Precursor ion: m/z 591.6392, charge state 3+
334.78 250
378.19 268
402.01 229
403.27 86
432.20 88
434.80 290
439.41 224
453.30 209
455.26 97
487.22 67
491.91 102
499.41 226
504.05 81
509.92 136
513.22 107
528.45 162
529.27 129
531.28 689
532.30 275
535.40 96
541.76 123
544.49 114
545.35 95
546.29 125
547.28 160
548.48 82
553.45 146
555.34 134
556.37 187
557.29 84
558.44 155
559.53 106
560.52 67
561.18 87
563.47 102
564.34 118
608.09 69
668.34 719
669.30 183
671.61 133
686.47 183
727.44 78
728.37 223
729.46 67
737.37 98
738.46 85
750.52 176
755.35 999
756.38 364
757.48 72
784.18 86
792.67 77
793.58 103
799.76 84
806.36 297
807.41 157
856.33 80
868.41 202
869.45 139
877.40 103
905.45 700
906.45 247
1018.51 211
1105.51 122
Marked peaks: y4 at 531.28 | y5 +H at 668.34 | y5^2 at 334.78 | y6 +S at 755.35 | y6^2 at 378.19 | y7 +L at 868.41 | y7^2 at 434.80 | y10^2 +GGV at 541.76 | y12^2 +PY at 671.61 | b4 at 432.20 | b8 at 806.36 | b9 +V at 905.45 | b9^2 at 453.30 | b10 +L at 1018.51 | b10^2 at 509.92 | b11 +S at 1105.51 | b11^2 at 553.45 | b13^2 +HE at 686.47 | b14^2 +Q at 750.52 | y6-H2O at 737.37 | y4-H2O or y9^2 at 513.22 | y4 iso1 at 532.30 | y5 iso1 at 669.30 | y6 iso1 at 756.38 | b8 iso1 at 807.41 | y7 iso1 at 869.45 | b9 iso1 at 906.45
Potential peptides:
1. STSRPYGGVLSHEQVR, probability 0.99
Modified residues: none
Formula: C75H121N25O25
Precursor error: -0.4 ppm
Explained intensity: 64%
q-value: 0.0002
Observed mass: 1771.896 Da

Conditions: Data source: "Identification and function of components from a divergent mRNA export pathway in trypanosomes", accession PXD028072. Derived from Trypanosoma cruzi Dm28c. Conditions of this sample: strain: Dm28c; genotype: wild type. The protein sample was treated with trypsin for digestion. Recorded on LTQ Orbitrap XL ETD. Expect fragment mass errors of up to 0.5 m/z.